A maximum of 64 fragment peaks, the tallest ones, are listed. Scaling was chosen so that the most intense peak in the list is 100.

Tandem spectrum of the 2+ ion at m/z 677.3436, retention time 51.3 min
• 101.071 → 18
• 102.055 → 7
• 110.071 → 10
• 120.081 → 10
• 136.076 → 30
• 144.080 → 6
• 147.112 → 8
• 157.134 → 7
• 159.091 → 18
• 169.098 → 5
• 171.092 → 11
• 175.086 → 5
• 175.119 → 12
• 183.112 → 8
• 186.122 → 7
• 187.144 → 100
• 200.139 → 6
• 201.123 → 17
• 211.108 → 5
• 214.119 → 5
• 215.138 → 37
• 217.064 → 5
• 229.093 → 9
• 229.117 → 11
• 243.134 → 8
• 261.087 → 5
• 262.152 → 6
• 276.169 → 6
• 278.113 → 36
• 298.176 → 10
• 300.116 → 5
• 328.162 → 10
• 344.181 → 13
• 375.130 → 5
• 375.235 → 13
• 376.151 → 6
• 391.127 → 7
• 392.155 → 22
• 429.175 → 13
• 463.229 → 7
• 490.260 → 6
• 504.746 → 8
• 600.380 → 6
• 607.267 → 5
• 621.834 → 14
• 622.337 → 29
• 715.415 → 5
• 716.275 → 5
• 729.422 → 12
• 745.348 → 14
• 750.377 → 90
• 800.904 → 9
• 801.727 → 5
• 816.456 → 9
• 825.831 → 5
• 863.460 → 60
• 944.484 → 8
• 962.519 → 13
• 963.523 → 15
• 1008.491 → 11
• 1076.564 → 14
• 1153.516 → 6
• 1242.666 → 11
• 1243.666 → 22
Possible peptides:
#1 YNNVLPYDISR (99%)
Elemental formula: C61H92N16O19
Theoretical neutral mass: 1352.6725 Da
Intensity explained: 34%
Backbone bonds with an ion: 8 of 10
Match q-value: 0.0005
Precursor neutral mass: 1352.673 Da
Order not fixed by the main ion series: Y1-N2, P6-Y7
Identified fragments:
750.377: y6
863.460: y7
278.113: b2
136.076: imm Y
392.155: b3
1076.564: y9
375.235: y3
175.119: y1
328.162: internal NNV
376.151: internal PYD
262.152: y2
490.260: y4
261.087: b2-NH3
375.130: b3-NH3

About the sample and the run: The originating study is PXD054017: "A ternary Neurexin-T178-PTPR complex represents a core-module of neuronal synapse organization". Species in the dataset: Mus musculus and Rattus norvegicus. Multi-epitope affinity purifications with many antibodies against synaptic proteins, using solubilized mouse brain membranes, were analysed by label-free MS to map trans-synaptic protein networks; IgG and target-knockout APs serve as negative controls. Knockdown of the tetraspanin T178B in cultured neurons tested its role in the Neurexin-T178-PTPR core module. Experimental condition: genotype: T178B knockdown (shRNA); treatment: affinity purification with anti-PTPRS; method: Q Exactive HF-X, HCD top25. Proteins were cut into peptides with trypsin.